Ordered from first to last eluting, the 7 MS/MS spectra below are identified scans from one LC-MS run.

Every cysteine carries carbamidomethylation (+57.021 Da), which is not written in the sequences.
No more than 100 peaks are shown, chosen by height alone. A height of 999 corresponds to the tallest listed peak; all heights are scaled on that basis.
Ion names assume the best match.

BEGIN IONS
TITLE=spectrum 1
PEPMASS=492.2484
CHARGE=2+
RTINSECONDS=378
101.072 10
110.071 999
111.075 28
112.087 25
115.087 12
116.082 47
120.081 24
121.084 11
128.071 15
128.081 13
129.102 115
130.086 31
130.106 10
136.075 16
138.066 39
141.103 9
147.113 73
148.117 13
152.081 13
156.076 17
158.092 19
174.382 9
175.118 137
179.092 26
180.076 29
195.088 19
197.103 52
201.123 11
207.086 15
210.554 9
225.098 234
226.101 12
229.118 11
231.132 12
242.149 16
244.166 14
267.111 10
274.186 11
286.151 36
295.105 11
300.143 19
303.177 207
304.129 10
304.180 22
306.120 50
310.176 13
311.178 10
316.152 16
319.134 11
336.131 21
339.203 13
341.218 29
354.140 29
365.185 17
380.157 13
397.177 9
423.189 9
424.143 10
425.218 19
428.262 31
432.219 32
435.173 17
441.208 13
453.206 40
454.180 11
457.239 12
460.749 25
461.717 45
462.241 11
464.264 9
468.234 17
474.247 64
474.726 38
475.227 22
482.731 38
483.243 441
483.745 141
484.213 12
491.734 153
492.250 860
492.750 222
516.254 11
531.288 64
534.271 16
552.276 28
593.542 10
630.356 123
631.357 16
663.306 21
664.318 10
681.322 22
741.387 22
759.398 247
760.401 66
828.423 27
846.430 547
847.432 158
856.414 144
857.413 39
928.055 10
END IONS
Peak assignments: 101.072 is imm(Q) | 110.071 is imm(H) | 111.075 is imm(H) iso1 | 112.087 is imm(R-NH3) | 158.092 is y1-NH3 | 175.118 is y1 | 197.103 is a2 | 201.123 is int. EV-CO | 207.086 is b2-H2O | 225.098 is b2 | 226.101 is b2 iso1 | 229.118 is int. EV | 286.151 is y2-NH3 | 303.177 is y2 | 304.180 is y2 iso1 | 316.152 is int. SEV | 336.131 is b3-H2O | 354.140 is b3 | 432.219 is y3 | 453.206 is b4 | 483.243 is parent-H2O^2 | 483.745 is parent-H2O^2 iso1 | 492.250 is parent^2 | 492.750 is parent^2 iso1 | 531.288 is y4 | 534.271 is b5-H2O | 552.276 is b5 | 630.356 is y5 | 631.357 is y5 iso1 | 663.306 is b6-H2O | 681.322 is b6 | 741.387 is y6-H2O | 759.398 is y6 | 760.401 is y6 iso1 | 828.423 is y7-H2O | 846.430 is y7 | 847.432 is y7 iso1
Peptide: HSEVVEQR
Confidence: 0.99

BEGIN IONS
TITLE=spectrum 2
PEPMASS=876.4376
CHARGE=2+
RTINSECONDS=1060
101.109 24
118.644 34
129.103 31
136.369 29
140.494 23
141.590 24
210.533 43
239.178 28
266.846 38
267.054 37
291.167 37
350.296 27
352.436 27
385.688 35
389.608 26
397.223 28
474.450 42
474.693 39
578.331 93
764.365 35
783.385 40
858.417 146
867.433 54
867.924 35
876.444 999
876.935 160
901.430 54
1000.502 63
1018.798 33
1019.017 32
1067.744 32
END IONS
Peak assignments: 129.103 is y1-H2O | 291.167 is y3 | 764.365 is y8 | 783.385 is y15^2 | 867.433 is parent-H2O^2 | 867.924 is parent-NH3^2 | 901.430 is y9 | 1000.502 is y10
Peptide: VSTHNNVVHETAATGSK
Confidence: 0.90

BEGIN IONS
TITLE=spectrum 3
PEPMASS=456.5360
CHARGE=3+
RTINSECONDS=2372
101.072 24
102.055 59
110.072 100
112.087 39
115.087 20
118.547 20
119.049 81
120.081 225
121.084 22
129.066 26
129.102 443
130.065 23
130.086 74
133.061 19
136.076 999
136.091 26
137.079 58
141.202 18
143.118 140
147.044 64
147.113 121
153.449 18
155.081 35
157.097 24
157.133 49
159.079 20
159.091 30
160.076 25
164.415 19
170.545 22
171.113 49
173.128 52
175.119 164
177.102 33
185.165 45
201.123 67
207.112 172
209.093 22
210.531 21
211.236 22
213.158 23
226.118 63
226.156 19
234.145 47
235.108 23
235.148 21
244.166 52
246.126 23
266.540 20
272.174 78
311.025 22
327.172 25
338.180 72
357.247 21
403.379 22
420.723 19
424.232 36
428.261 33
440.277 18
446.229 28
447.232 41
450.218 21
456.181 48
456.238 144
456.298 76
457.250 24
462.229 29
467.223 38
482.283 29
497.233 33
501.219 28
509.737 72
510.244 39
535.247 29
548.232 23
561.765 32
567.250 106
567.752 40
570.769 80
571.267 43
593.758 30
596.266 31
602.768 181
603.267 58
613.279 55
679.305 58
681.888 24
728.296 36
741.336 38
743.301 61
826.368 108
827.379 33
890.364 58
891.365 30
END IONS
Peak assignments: 102.055 is imm(E) | 112.087 is imm(R-NH3) | 120.081 is imm(F) | 121.084 is imm(F) iso1 | 136.076 is imm(Y) | 137.079 is imm(Y) iso1 | 175.119 is y1 | 207.112 is a2 | 235.108 is b2 | 338.180 is y2 | 467.223 is y3 | 501.219 is y7-NH3^2 | 509.737 is y7^2 | 510.244 is y7^2 iso1 | 535.247 is y8-CH4SO^2 | 567.250 is y8^2 | 567.752 is y8^2 iso1 | 570.769 is y9-CH4SO^2 | 571.267 is y9-CH4SO^2 iso1 | 593.758 is y9-H2O^2 | 596.266 is y4 | 602.768 is y9^2 | 603.267 is y9^2 iso1 | 679.305 is y5-CH4SO | 743.301 is y5 | 826.368 is y6-CH4SO | 827.379 is y6-CH4SO iso1 | 890.364 is y6 | 891.365 is y6 iso1
Peptide: YADKFM[+15.9949]EEYR
Confidence: 0.99

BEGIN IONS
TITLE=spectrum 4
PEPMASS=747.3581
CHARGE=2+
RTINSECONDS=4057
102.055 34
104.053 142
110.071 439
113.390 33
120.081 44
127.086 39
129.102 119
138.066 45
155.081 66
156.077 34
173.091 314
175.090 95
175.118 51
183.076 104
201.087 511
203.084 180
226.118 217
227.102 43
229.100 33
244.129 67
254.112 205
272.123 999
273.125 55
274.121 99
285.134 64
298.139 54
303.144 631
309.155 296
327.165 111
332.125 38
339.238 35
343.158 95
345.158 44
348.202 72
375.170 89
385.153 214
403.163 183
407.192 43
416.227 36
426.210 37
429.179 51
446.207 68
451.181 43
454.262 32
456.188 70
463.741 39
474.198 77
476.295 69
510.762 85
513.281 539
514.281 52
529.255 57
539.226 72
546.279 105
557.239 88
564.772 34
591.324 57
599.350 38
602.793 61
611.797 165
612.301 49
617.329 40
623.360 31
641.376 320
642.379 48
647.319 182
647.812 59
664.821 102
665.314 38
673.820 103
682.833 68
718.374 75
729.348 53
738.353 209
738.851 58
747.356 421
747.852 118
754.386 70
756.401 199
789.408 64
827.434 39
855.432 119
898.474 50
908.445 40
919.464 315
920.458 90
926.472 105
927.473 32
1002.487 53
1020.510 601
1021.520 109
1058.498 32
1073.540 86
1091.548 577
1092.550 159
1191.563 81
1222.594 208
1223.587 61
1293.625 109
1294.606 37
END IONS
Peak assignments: 102.055 is a1 | 104.053 is imm(M) | 110.071 is imm(H) | 120.081 is imm(F) | 173.091 is a2 | 175.090 is int. AM-CO | 183.076 is b2-H2O | 201.087 is b2 | 203.084 is int. AM | 244.129 is a3 | 254.112 is b3-H2O | 272.123 is b3 | 273.125 is b3 iso1 | 274.121 is int. AAM | 285.134 is y2-H2O | 303.144 is y2 | 339.238 is int. KPI | 345.158 is int. AAMA | 348.202 is int. PIH | 375.170 is a4 | 385.153 is b4-H2O | 403.163 is b4 | 407.192 is int. YDK | 416.227 is y3 | 446.207 is a5 | 451.181 is int. ATYD | 454.262 is int. DKPI | 456.188 is b5-H2O | 474.198 is b5 | 476.295 is int. KPIH | 510.762 is y8^2 | 513.281 is y4 | 514.281 is y4 iso1 | 546.279 is y9^2 | 557.239 is b6-H2O | 602.793 is y10-H2O^2 | 611.797 is y10^2 | 612.301 is y10^2 iso1 | 641.376 is y5 | 642.379 is y5 iso1 | 647.319 is y11^2 | 664.821 is b12^2 | 682.833 is y12^2 | 738.353 is parent-H2O^2 | 738.851 is parent-H2O^2 iso1 | 747.356 is parent^2 | 747.852 is parent^2 iso1 | 756.401 is y6 | 919.464 is y7 | 1020.510 is y8 | 1021.520 is y8 iso1 | 1073.540 is y9-H2O | 1091.548 is y9 | 1092.550 is y9 iso1 | 1191.563 is b11 | 1222.594 is y10 | 1223.587 is y10 iso1 | 1293.625 is y11
Peptide: EAAMATYDKPIHF
Confidence: 0.99

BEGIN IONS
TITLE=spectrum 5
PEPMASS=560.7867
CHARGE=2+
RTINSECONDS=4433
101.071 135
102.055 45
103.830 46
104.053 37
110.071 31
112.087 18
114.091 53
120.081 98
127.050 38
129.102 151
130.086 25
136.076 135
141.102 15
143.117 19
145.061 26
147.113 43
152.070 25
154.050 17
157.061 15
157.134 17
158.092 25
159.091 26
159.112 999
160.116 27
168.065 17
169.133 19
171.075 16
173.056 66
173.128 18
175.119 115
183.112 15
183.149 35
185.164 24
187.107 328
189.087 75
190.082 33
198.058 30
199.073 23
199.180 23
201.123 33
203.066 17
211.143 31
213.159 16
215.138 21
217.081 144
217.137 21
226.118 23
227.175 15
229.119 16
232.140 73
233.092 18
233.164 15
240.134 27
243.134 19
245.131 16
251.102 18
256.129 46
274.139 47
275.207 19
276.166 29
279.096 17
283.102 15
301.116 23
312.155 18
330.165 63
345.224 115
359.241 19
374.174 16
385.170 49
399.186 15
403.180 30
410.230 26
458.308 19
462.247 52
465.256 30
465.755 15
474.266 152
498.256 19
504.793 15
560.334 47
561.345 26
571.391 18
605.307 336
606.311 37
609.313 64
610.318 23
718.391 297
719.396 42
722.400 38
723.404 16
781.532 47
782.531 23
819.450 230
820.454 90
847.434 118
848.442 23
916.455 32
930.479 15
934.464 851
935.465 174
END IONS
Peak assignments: 102.055 is imm(E) | 104.053 is imm(M) | 112.087 is imm(R-NH3) | 158.092 is y1-NH3 | 159.112 is a2 | 160.116 is a2 iso1 | 175.119 is y1 | 187.107 is b2 | 189.087 is int. SE-CO | 215.138 is int. EL-CO | 217.081 is int. SE | 217.137 is int. LM-CO | 232.140 is y2 | 243.134 is int. EL | 245.131 is int. LM | 256.129 is b3-H2O | 274.139 is b3 | 312.155 is int. SEL-H2O | 330.165 is int. SEL | 345.224 is y3 | 374.174 is int. ELM | 385.170 is b4-H2O | 403.180 is b4 | 474.266 is y4 | 498.256 is b5-H2O | 605.307 is y5 | 606.311 is y5 iso1 | 718.391 is y6 | 719.396 is y6 iso1 | 847.434 is y7 | 848.442 is y7 iso1 | 916.455 is y8-H2O | 934.464 is y8 | 935.465 is y8 iso1
Peptide: SVSELMELGR
Confidence: 0.99

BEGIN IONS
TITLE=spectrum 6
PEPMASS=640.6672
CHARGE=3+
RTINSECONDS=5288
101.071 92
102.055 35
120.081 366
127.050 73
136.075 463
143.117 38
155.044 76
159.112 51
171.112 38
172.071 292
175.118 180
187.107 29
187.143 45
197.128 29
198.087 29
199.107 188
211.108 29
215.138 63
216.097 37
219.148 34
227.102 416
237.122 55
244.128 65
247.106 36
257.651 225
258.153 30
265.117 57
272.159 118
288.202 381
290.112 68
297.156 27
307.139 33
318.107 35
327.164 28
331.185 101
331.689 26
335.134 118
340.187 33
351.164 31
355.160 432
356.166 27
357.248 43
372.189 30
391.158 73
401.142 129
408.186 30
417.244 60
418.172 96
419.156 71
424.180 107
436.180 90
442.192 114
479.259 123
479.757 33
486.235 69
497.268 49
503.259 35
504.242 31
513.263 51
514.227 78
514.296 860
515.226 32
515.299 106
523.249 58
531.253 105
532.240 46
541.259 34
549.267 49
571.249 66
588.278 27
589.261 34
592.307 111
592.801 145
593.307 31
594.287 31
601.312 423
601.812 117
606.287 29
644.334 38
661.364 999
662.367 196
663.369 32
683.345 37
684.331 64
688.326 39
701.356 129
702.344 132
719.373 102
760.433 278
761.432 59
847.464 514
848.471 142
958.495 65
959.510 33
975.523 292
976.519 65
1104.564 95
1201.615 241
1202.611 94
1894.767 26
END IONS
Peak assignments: 101.071 is imm(Q) | 102.055 is imm(E) | 120.081 is imm(F) | 136.075 is imm(Y) | 143.117 is int. LG-CO | 155.044 is b2-NH3 | 159.112 is int. SV-CO | 171.112 is int. LG | 172.071 is b2 | 175.118 is y1 | 187.107 is int. SV | 187.143 is int. TL-CO | 197.128 is int. TL-H2O | 198.087 is int. QS-H2O | 199.107 is int. PE-CO | 215.138 is int. TL | 216.097 is int. QS | 227.102 is int. PE | 237.122 is int. YT-CO | 247.106 is int. YT-H2O | 257.651 is y4^2 | 258.153 is y4^2 iso1 | 265.117 is int. YT | 272.159 is int. TLG | 288.202 is y2 | 307.139 is a3 | 318.107 is b3-NH3 | 331.185 is y5^2 | 331.689 is y5^2 iso1 | 335.134 is b3 | 340.187 is int. LPE | 355.160 is int. PEQ | 356.166 is int. PEQ iso1 | 408.186 is a4 | 417.244 is y3 | 418.172 is b4-H2O | 419.156 is b4-NH3 | 436.180 is b4 | 442.192 is int. PEQS | 479.259 is y8-H2O^2 | 479.757 is y8-H2O^2 iso1 | 497.268 is y4-NH3 | 514.296 is y4 | 515.299 is y4 iso1 | 531.253 is b5-H2O | 532.240 is b5-NH3 | 541.259 is int. PEQSV | 549.267 is b5 | 588.278 is b6-H2O | 589.261 is b6-NH3 | 592.307 is y10-H2O^2 | 592.801 is y10-NH3^2 | 593.307 is y10-NH3^2 iso1 | 601.312 is y10^2 | 601.812 is y10^2 iso1 | 606.287 is b6 | 644.334 is y5-NH3 | 661.364 is y5 | 662.367 is y5 iso1 | 663.369 is y5 iso2 | 688.326 is int. PEQSVF | 701.356 is b7-H2O | 702.344 is b7-NH3 | 719.373 is b7 | 760.433 is y6 | 761.432 is y6 iso1 | 847.464 is y7 | 848.471 is y7 iso1 | 958.495 is y8-NH3 | 975.523 is y8 | 976.519 is y8 iso1 | 1104.564 is y9 | 1201.615 is y10 | 1202.611 is y10 iso1
Peptide: GNYTLGLPEQSVFPEIR
Confidence: 0.99

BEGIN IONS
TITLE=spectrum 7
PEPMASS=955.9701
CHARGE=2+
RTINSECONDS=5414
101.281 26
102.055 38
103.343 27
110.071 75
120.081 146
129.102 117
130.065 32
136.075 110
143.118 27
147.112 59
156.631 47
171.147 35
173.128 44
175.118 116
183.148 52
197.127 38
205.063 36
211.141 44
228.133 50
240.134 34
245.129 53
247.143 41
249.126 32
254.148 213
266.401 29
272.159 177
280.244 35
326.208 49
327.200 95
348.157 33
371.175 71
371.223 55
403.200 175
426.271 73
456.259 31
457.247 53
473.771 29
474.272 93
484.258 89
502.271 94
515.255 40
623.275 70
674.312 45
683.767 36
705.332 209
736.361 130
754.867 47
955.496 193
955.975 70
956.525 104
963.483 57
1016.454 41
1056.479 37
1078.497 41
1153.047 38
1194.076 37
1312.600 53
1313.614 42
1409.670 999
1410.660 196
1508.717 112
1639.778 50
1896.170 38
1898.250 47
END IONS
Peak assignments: 120.081 is imm(F) | 129.102 is y1-H2O | 147.112 is y1 | 197.127 is int. VP | 228.133 is int. NI | 245.129 is int. LM | 254.148 is b3-H2O | 272.159 is b3 | 403.200 is b4 | 474.272 is a5 | 484.258 is b5-H2O | 502.271 is b5 | 623.275 is y6 | 674.312 is int. PSFDNI | 705.332 is y13^2 | 736.361 is y7 | 754.867 is y14^2 | 963.483 is y9 | 1078.497 is y10 | 1312.600 is y12 | 1313.614 is y12 iso1 | 1409.670 is y13 | 1508.717 is y14 | 1639.778 is y15
Peptide: GTLMVPSFDNILSGCTAK
Confidence: 0.90

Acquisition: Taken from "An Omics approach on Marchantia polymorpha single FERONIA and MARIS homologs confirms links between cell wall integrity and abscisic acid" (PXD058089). The origin of the sample is Marchantia polymorpha. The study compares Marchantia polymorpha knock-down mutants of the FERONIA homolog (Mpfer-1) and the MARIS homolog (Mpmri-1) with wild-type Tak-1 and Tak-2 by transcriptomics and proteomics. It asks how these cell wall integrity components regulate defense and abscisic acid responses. Recorded for this sample: run type: fraction series; material: thallus with rhizoids; pooled conditions: Tak-1, Tak-2, Mpfer-1, Mpmri-1; extract: strong cation exchange fractionation; fraction: SCX fraction 8. The protease here was trypsin. Instrument: Q Exactive Plus (fragmentation by HCD).